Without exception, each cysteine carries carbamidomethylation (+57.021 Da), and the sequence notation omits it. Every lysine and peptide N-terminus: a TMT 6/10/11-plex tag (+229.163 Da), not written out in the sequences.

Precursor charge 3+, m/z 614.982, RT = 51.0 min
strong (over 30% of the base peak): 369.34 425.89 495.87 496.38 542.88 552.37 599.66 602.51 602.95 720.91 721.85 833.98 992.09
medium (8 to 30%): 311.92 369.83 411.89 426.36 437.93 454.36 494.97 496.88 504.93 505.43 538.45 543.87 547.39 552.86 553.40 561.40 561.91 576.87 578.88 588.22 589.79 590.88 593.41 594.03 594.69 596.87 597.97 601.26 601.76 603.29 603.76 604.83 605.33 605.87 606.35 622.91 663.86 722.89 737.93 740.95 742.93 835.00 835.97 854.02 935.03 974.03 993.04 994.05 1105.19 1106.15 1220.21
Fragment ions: y4 576.87, y5 +S 663.86, y6 +G 720.91, y7 +L 833.98, y8 +T 935.03, y9 +G 992.09, y9^2 496.38, y10 +L 1105.19, y11 +D 1220.21, b2 +AH 437.93, b3 +G 494.97, b4 +Q 622.91, b4^2 311.92, b5 +D 737.93, b5^2 369.34, b6^2 +L 425.89, b7^2 +G 454.36, b8^2 +T 504.93, b9^2 +L 561.40, y6 13C 721.85, y7 13C 835.00, y9 13C 993.04, y10 13C 1106.15
Likeliest peptide: AHGQDLGTLGSCLQ[Deamidated]R [95%]
PTMs: deamidation on Q14; Elemental formula: C73[13C]4H128N23[15N]O26S; Share of listed intensity explained: 45%; Bonds covered: 10 of 14; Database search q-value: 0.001; Source protein: Collagen alpha-3(IV) chain (COL4A3, Q01955); Residues: 1482-1496

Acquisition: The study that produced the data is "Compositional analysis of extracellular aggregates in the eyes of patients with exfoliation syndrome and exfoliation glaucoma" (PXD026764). The sample was sourced from Homo sapiens. Experimental condition: material: lens capsule; fraction: 21% acetonitrile elution step. Peptides were generated by digestion with trypsin. Instrument: Orbitrap Fusion, CID. MS2 resolution: low (0.5 m/z tolerance).